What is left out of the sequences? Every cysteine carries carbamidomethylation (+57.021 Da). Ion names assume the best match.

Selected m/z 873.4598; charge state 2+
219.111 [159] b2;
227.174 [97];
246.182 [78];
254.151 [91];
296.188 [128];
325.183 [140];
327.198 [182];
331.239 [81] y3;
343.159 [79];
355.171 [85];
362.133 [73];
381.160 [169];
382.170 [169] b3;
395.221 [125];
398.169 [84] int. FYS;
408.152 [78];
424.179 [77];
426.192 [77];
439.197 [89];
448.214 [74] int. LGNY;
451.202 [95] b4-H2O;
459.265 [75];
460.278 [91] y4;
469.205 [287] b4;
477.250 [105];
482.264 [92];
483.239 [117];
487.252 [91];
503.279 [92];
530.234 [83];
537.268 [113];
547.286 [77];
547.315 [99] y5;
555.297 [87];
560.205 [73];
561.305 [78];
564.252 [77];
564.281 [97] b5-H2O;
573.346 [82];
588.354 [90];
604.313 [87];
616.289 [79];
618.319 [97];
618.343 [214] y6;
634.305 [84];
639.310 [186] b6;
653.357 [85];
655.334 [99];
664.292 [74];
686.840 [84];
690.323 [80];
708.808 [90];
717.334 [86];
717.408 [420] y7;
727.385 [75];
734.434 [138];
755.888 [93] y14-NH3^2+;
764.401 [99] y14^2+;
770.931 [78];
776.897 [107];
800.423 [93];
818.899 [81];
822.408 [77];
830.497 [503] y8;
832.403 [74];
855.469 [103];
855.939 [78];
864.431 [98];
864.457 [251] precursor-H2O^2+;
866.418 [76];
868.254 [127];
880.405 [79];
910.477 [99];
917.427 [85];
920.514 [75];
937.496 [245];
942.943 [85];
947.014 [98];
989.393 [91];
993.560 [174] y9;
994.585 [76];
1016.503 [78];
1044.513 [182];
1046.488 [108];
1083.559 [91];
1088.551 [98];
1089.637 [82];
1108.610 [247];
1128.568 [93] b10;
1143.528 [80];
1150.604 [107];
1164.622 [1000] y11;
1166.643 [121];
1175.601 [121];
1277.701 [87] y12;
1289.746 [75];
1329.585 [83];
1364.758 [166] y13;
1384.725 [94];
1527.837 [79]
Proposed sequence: AFYSLGNYLVASEIAK
Conf.: almost certain, 99%
Modified residues: none | Chemical formula: C82H124N18O24 | Monoisotopic mass: 1744.9036 Da | Backbone bonds with an ion: 12 of 15 | From protein: UMP-CMP kinase 2, mitochondrial (Cmpk2, Q3U5Q7) | Location: 305-320 | Order not shown by the fragments: A1-F2, I14-K16

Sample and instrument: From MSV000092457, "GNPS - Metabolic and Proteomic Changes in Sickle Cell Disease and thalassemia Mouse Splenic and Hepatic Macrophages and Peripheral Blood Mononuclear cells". Taxonomy: Mus musculus. Recorded for this sample: material: spleen macrophages; health: beta-thalassemia; genotype: Hbbth3/+ (heterozygous beta1/beta2 globin deletion). The peptides come from proteins digested with trypsin. For these measurements the instrument was timsTOF Pro 2.